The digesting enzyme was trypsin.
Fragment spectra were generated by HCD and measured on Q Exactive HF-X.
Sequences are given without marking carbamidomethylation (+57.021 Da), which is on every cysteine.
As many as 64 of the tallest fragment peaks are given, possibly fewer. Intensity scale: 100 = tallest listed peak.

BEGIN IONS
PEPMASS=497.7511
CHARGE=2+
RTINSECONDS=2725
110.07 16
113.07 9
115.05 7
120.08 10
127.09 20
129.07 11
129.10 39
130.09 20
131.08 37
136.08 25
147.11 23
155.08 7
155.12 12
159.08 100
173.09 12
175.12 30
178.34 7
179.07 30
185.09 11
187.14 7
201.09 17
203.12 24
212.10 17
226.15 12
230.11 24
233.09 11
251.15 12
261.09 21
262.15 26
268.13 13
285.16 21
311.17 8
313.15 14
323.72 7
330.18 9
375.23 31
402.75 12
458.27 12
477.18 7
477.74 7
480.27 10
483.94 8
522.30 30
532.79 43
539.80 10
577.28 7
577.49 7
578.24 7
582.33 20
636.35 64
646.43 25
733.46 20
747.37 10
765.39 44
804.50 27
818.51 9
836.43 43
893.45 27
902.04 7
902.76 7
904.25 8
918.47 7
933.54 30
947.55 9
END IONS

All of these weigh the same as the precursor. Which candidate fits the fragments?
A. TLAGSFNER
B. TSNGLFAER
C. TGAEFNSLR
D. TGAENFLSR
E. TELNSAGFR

D - TGAENFLSR. How many b and y ions match? 2 for A, 2 for B, 8 for C, 10 for D and 2 for E.

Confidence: 0.99
Annotation: 120.08 -> Imm-F | 129.07 -> internal-GA | 131.08 -> a2 | 159.08 -> b2 | 173.09 -> internal-AE-CO | 175.12 -> y1 | 201.09 -> internal-AE | 212.10 -> b3-H2O | 230.11 -> b3 | 262.15 -> y2 | 375.23 -> y3 | 522.30 -> y4 | 636.35 -> y5 | 747.37 -> y6-H2O | 765.39 -> y6 | 836.43 -> y7 | 893.45 -> y8